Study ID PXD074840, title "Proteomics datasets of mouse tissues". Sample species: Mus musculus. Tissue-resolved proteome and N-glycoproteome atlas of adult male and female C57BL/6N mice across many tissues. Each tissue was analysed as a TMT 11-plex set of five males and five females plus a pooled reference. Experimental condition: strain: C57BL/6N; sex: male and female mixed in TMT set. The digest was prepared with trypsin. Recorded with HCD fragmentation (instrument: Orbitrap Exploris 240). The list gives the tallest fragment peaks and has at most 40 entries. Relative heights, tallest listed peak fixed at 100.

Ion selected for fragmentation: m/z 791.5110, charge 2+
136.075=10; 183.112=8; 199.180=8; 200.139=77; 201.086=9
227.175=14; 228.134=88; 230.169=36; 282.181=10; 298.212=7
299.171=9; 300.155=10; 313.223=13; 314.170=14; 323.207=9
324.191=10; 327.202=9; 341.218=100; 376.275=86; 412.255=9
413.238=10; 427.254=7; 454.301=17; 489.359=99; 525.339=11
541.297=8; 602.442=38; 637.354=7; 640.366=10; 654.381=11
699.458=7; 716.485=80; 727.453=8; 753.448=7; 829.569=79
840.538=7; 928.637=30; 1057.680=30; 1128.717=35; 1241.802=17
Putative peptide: NLLLAEVINIIK[+229.1629] [99%]
Modifications: a TMT 6/10/11-plex tag on K12
Chemical formula: C71[13C]4H133N16[15N]O19
Matched intensity: 93%
Cleavages seen: 10 of 11
From protein: 4-aminobutyrate aminotransferase, mitochondrial (Abat, P61922)
Position in protein: 389-400
Taxon: Mus musculus
Precursor neutral mass: 1581.007 Da
Order taken from the database: N1-L2
Fragment matches: 376.275 y1 | 489.359 y2 | 602.442 y3 | 716.485 y4 | 829.569 y5 | 928.637 y6 | 1057.680 y7 | 1128.717 y8 | 1241.802 y9 | 228.134 b2 | 341.218 b3 | 454.301 b4 | 525.339 b5 | 654.381 b6 | 753.448 b7 | 699.458 y4-17 | 323.207 b3-18 | 324.191 b3-17 | 637.354 b6-17 | 200.139 a2 | 313.223 a3 | 199.180 int. LL-28 | 201.086 int. AE | 227.175 int. LL | 298.212 int. LLA | 300.155 int. AEV | 314.170 int. LAE | 327.202 int. VIN | 413.238 int. LAEV | 427.254 int. LLAE | 230.169 whole tag